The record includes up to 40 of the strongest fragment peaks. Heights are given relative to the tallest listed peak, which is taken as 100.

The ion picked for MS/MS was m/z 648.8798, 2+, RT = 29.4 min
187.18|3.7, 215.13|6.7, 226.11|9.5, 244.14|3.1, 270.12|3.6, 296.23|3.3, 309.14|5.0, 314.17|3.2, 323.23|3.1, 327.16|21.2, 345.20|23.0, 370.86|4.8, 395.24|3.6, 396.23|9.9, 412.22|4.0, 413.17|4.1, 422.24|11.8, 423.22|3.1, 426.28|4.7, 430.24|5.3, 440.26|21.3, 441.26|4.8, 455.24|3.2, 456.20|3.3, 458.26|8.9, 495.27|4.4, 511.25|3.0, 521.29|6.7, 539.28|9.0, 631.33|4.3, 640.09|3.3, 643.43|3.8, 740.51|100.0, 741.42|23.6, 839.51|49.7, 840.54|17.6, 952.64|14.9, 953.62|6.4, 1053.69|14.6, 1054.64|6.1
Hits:
1) GSVTIVPGIQPTK (high, 99%)
PTMs: none
Calculated mass: 1295.7449 Da
Precursor mass error: +0.1 ppm
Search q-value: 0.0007
Protein match: Cellulosome anchoring protein cohesin region (Ccel_0728, B8I7V0)
Precursor neutral mass: 1295.745 Da
Peptide ends: one end was not made by the enzyme
Order not shown by the fragments: G1-V3, G8-K13
Peaks accounted for: 643.43 y6+, 740.51 y7+, 370.86 y7++, 839.51 y8+, 952.64 y9+, 1053.69 y10+, 244.14 b3+, 458.26 b5+, 455.24 y4-H2O+, 456.20 y4-NH3+, 226.11 b3-H2O+, 327.16 b4-H2O+, 440.26 b5-H2O+, 539.28 b6-H2O+, 430.24 a5+, 345.20 y3+ or b4+, 640.09 prec-H2O++, 741.42 y7+ iso1, 840.54 y8+ iso1, 953.62 y9+ iso1, 1054.64 y10+ iso1

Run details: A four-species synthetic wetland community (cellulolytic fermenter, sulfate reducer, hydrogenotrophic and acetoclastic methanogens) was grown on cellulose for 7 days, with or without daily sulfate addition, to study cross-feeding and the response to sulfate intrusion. Experimental condition: organism: Ruminiclostridium cellulolyticum + Desulfovibrio vulgaris + Methanospirillum hungatei + Methanosaeta concilii; strain: H10 + Hildenborough + JF-1 + GP6; material: cells (quad-culture cell pellet); medium: modified VM medium with 10 g/L cellulose. The protease here was trypsin. Recorded with HCD fragmentation (instrument: LTQ Orbitrap Elite). MS2 resolution: low (0.5 m/z tolerance).